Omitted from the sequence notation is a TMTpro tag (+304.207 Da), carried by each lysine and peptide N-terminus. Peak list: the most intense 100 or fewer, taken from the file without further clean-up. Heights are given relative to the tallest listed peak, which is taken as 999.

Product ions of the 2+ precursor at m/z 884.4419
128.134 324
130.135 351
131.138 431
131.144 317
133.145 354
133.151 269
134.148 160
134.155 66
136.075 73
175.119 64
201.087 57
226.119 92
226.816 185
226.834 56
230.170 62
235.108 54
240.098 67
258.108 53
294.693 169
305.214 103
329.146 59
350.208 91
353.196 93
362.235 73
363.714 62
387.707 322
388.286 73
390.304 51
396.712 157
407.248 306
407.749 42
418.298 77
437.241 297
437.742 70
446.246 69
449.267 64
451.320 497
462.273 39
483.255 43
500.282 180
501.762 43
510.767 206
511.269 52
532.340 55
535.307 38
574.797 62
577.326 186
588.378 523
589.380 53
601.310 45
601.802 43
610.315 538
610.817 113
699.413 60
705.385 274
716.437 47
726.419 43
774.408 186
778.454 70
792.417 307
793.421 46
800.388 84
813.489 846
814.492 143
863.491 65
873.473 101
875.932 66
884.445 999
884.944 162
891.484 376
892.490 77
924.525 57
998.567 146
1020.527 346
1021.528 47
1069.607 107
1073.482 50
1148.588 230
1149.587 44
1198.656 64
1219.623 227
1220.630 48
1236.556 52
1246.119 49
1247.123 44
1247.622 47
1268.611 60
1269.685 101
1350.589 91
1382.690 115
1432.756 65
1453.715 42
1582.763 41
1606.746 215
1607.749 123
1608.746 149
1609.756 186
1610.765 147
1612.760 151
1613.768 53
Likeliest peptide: LNYSGEGNEPVER (strong, 90%)
PTMs: only the fixed ones | Formula: C69[13C]7H119N19[15N]2O27 | Precursor mass error: -3.8 ppm | Matched intensity: 30% | Backbone bonds with an ion: 6 of 12 | Neutral mass: 1766.869 Da
Fragment matches: 128.134 reporter ion, 130.135 reporter ion, 131.138 reporter ion, 131.144 reporter ion, 133.145 reporter ion, 133.151 reporter ion, 134.148 reporter ion, 134.155 reporter ion, 136.075 imm(Y), 175.119 y1, 305.214 tag ion, 390.304 a1, 418.298 b1, 483.255 y4-NH3, 500.282 y4, 532.340 b2, 800.388 y7, 875.932 parent-NH3++, 884.445 parent++, 884.944 parent++ isotope, 1073.482 y10, 1236.556 y11, 1268.611 b9, 1350.589 y12
Likely co-fragmented peptide: GSQQSVEQAYAEAGQPQHK (3+), giving 449.267 b2, 451.320 y1, 577.326 b3, 588.378 y2, 705.385 b4, 716.437 y3, 792.417 b5, 813.489 y4, 891.484 b6, 998.567 y6, 1020.527 b7, 1069.607 y7, 1148.588 b8, 1198.656 y8, 1219.623 b9, 1269.685 y9, 1382.690 b10, 1432.756 y10, 1453.715 b11, 1582.763 b12

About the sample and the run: The protease here was trypsin. The experiment used Orbitrap Fusion Lumos as its mass spectrometer.